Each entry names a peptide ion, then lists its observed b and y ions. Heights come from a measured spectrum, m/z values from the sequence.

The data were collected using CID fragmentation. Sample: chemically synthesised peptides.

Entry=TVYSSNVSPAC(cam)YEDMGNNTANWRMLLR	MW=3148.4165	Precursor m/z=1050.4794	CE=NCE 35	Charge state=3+
(688.43,1) = y5; (723.38,2) = y12++; (751.36,8) = b7; (788.90,3) = y13++; (838.39,2) = b8; (846.41,2) = y14++
(992.46,3) = y16++; (1006.48,2) = b10; (1072.48,3) = y17++; (1108.00,2) = y18++; (1156.52,41) = y19++; (1200.04,100) = y20++
(1249.57,19) = y21++; (1306.59,12) = y22++; (1350.11,10) = y23++; (1393.63,16) = y24++; (1475.16,13) = y25++

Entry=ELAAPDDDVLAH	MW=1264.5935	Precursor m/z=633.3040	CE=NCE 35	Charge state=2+
(243.13,3) = b2; (314.17,6) = b3; (340.20,3) = y3; (385.21,7) = b4; (439.27,1) = y4; (441.20,24) = y8++
(476.72,8) = y9++; (512.24,3) = y10++; (554.29,2) = y5; (568.78,2) = y11++; (597.29,2) = b6; (669.32,2) = y6
(784.35,2) = y7; (881.40,100) = y8; (952.44,10) = y9; (1023.47,9) = y10; (1110.53,4) = b11

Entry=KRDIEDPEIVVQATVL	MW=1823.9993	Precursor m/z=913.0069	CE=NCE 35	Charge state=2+
(400.23,3) = b3; (513.31,3) = b4; (531.31,3) = y5; (548.79,1) = b9++; (598.32,7) = b10++; (630.38,2) = y6
(642.36,9) = b5; (647.85,9) = b11++; (711.88,12) = b12++; (747.40,18) = b13++; (757.38,100) = b6; (797.93,43) = b14++
(847.46,73) = b15++; (848.96,2) = y15++; (854.44,1) = b7; (983.48,6) = b8; (1068.63,24) = y10; (1096.56,17) = b9
(1195.63,21) = b10; (1294.70,20) = b11; (1422.76,4) = b12; (1493.80,2) = b13

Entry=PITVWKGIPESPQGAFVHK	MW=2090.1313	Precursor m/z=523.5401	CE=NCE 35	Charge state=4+
(201.12,1) = y5+++; (211.14,8) = b2; (265.66,4) = y4++; (284.17,3) = y2; (301.18,2) = y5++; (312.19,3) = b3
(329.69,5) = y6++; (363.22,2) = b6++; (383.24,5) = y3; (391.73,3) = b7++; (393.72,4) = y7++; (399.54,26) = y11+++
(411.26,4) = b4; (442.24,42) = y8++; (448.27,8) = b8++; (485.76,10) = y9++; (496.80,1) = b9++; (530.31,8) = y4
(561.32,12) = b10++; (593.99,6) = y16+++; (597.34,7) = b5; (598.81,45) = y11++; (601.35,5) = y5; (604.84,16) = b11++
(627.67,100) = y17+++; (649.02,6) = b18+++; (653.36,3) = b12++; (655.35,3) = y12++; (658.37,26) = y6; (665.37,7) = y18+++
(683.86,12) = y13++; (717.39,1) = b13++; (725.43,4) = b6; (745.90,5) = b14++; (747.91,2) = y14++; (781.42,3) = b15++
(782.46,4) = b7; (786.43,3) = y7; (840.95,6) = y15++; (883.48,4) = y8; (895.54,10) = b8; (970.51,2) = y9

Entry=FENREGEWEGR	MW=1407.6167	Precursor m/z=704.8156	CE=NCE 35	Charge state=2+
(232.14,15) = y2; (277.12,1) = b2; (361.18,2) = y3; (509.74,2) = y8++; (547.26,32) = y4; (566.76,100) = y9++
(589.25,2) = b9++; (617.76,2) = b10++; (631.28,3) = y10++; (676.30,57) = y5; (733.33,17) = y6; (862.37,37) = y7
(1048.45,6) = b8; (1177.49,40) = b9; (1234.51,5) = b10

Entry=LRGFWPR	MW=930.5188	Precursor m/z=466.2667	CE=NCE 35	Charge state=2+
(175.12,28) = y1; (270.19,20) = b2; (272.17,21) = y2; (327.21,3) = b3; (379.21,5) = b6++; (409.72,12) = y6++
(458.25,77) = y3; (474.28,5) = b4; (605.32,8) = y4; (660.36,72) = b5; (662.34,100) = y5; (757.41,25) = b6

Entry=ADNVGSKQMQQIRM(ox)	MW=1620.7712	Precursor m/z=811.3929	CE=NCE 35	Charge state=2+
(301.11,5) = b3; (322.15,13) = y2; (400.18,7) = b4; (435.24,9) = y3; (457.20,4) = b5; (530.25,2) = b10++
(539.78,4) = y8++; (544.24,4) = b6; (563.30,13) = y4; (583.29,5) = y9++; (594.28,2) = b11++; (611.81,20) = y10++
(661.34,16) = y11++; (672.33,5) = b7; (691.36,15) = y5; (718.36,100) = y12++; (728.87,62) = b13++; (775.87,11) = y13++
(800.39,7) = b8; (822.40,20) = y6; (931.43,7) = b9; (950.45,45) = y7; (1059.49,9) = b10; (1078.55,15) = y8
(1165.58,11) = y9; (1187.55,7) = b11; (1222.60,29) = y10; (1300.63,13) = b12

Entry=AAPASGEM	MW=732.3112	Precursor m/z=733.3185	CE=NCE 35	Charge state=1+
(398.20,3) = b5; (423.15,2) = y4; (455.22,3) = b6; (584.27,24) = b7; (591.24,100) = y6

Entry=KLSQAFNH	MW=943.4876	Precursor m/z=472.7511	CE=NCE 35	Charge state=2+
(156.08,34) = y1; (229.14,1) = b4++; (242.19,19) = b2; (264.66,2) = b5++; (270.12,21) = y2; (308.65,2) = y5++
(329.22,9) = b3; (338.19,3) = b6++; (352.16,5) = y6++; (395.22,7) = b7++; (408.70,20) = y7++; (417.19,22) = y3
(457.28,11) = b4; (488.23,16) = y4; (528.31,12) = b5; (616.28,9) = y5; (675.38,16) = b6; (703.32,100) = y6
(789.43,44) = b7; (816.40,61) = y7

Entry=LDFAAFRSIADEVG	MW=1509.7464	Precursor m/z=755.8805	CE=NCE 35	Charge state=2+
(304.15,2) = y3; (376.19,1) = b3; (419.18,3) = y4; (447.22,2) = b4; (490.21,5) = y5; (518.26,3) = b5
(546.80,2) = b10++; (604.31,12) = b11++; (641.82,8) = y12++; (665.33,4) = b6; (668.83,80) = b12++; (690.33,9) = y7
(699.34,2) = y13++; (718.36,100) = b13++; (821.43,8) = b7; (846.43,4) = y8; (908.46,3) = b8; (993.50,7) = y9
(1021.55,24) = b9; (1064.54,3) = y10; (1092.58,19) = b10; (1135.57,2) = y11; (1207.61,7) = b11; (1336.65,11) = b12

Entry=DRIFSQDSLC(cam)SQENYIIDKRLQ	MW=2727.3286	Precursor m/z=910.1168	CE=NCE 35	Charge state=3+
(272.14,4) = b2; (385.22,3) = b3; (386.74,2) = y6++; (416.26,20) = y3; (443.28,6) = y7++; (475.22,2) = b8++
(524.81,7) = y8++; (531.76,3) = b9++; (532.29,14) = b4; (544.36,100) = y4; (581.83,6) = y9++; (611.78,2) = b10++
(619.32,10) = b5; (646.35,7) = y10++; (655.30,4) = b11++; (659.38,34) = y5; (710.38,9) = y11++; (719.33,8) = b12++
(747.38,21) = b6; (753.90,12) = y12++; (772.47,54) = y6; (783.85,7) = b13++; (833.91,7) = y13++; (862.41,55) = b7
(885.55,41) = y7; (890.46,7) = y14++; (922.40,25) = b15++; (933.97,41) = y15++; (949.44,17) = b8; (978.94,8) = b16++
(991.49,5) = y16++; (1035.48,10) = b17++; (1048.61,21) = y8; (1055.52,6) = y17++; (1062.52,43) = b9; (1093.00,11) = b18++
(1099.03,11) = y18++; (1162.66,25) = y9; (1172.57,3) = y19++; (1222.55,22) = b10; (1229.11,5) = y20++; (1235.09,3) = b20++
(1291.70,20) = y10; (1307.16,1) = y21++; (1309.58,9) = b11; (1419.76,4) = y11; (1437.64,9) = b12; (1506.79,5) = y12
(1566.69,8) = b13; (1666.82,2) = y13; (1680.73,3) = b14; (1843.79,2) = b15; (1956.88,1) = b16

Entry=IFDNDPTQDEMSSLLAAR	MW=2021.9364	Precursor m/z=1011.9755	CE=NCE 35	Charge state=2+
(317.19,10) = y3; (376.19,2) = b3; (430.28,13) = y4; (490.23,2) = b4; (543.36,8) = y5; (605.26,29) = b5
(630.39,13) = y6; (702.31,2) = b6; (709.85,17) = y13++; (717.43,25) = y7; (767.36,5) = y14++; (803.36,3) = b7
(824.39,5) = y15++; (848.47,17) = y8; (881.90,9) = y16++; (931.42,9) = b8; (955.43,7) = y17++; (977.51,19) = y9
(1046.44,7) = b9; (1092.54,35) = y10; (1175.49,4) = b10; (1220.59,12) = y11; (1306.53,6) = b11; (1321.64,7) = y12
(1393.56,3) = b12; (1418.69,100) = y13; (1480.59,2) = b13; (1533.72,10) = y14; (1593.67,4) = b14; (1647.76,3) = y15
(1706.76,8) = b15; (1762.79,3) = y16; (1777.79,3) = b16; (1848.83,3) = b17

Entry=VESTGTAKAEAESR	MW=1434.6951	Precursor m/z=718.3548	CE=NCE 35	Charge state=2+
(229.12,3) = b2; (262.15,22) = y2; (391.19,2) = y3; (462.23,16) = y4; (481.75,3) = y9++; (510.26,8) = y10++
(560.78,15) = y11++; (591.27,14) = y5; (604.30,100) = y12++; (646.30,3) = b7; (662.31,42) = y6; (668.82,18) = y13++
(774.40,3) = b8; (790.41,31) = y7; (845.44,6) = b9; (861.44,24) = y8; (962.49,12) = y9; (974.48,12) = b10
(1019.51,20) = y10; (1045.52,2) = b11; (1120.56,6) = y11; (1174.56,18) = b12; (1207.59,12) = y12; (1261.59,1) = b13